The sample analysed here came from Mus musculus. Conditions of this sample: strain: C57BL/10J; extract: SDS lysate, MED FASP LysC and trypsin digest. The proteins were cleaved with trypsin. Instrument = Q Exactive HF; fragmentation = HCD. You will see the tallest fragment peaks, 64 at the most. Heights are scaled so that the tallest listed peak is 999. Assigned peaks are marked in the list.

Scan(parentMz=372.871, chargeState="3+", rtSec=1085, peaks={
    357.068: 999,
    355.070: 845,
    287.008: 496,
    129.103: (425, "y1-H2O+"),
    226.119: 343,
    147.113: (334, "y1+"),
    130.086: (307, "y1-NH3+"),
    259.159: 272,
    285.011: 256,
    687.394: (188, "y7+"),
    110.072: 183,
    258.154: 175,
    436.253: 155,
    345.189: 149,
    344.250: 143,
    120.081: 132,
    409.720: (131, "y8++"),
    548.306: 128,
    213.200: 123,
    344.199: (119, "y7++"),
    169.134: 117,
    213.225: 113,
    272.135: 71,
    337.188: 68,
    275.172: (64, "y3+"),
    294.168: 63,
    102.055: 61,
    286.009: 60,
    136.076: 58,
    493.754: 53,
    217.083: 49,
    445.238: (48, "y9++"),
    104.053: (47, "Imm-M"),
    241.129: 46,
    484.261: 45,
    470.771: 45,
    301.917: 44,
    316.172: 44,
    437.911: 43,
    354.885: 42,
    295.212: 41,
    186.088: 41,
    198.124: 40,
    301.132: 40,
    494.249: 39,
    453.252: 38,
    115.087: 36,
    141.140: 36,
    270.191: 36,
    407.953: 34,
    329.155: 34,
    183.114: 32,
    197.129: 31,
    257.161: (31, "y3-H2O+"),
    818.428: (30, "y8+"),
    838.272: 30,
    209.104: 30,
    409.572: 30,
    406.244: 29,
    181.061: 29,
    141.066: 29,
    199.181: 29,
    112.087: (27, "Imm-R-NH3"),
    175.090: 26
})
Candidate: LNAMANRAAGK
ID confidence: very high
Modified residues: none | Calculated mass: 1115.5870 Da | Share of listed intensity explained: 22% | Bond coverage: 5 of 10 | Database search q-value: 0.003 | Species: Mus musculus